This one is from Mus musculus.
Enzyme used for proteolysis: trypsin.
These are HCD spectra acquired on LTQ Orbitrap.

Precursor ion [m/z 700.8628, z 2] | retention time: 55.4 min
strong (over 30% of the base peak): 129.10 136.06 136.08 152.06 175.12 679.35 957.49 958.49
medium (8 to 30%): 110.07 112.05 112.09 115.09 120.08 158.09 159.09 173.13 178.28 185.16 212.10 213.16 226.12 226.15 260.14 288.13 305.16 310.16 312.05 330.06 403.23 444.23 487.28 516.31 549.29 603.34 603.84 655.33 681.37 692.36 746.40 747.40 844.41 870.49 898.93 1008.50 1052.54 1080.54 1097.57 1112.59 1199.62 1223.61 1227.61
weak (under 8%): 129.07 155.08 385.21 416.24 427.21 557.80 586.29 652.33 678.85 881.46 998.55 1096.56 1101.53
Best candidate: TWRPNPQQAFR, 0.99
PTMs: none
Precursor mass error: +0.1 ppm
Explained intensity: 28%
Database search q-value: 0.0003
Protein match: Thyroid transcription factor 1-associated protein 26 (Ccdc59, Q8R2N0)
Taxon: Mus musculus
Measured neutral mass: 1399.711 Da
Order not fixed by the main ion series: T1-W2, P4-N5, P6-Q8, A9-F10
Annotated peaks:
  175.12 y1
  957.49 y8
  120.08 immonium F
  288.13 b2
  260.14 a2
  444.23 b3
  746.40 y6
  655.33 b5
  159.09 immonium W
  112.09 immonium R-17
  305.16 y2-17
  158.09 y1-17
  692.36 prec-17^2
  1008.50 b8
  1096.56 y9-17
  416.24 a3
  427.21 b3-17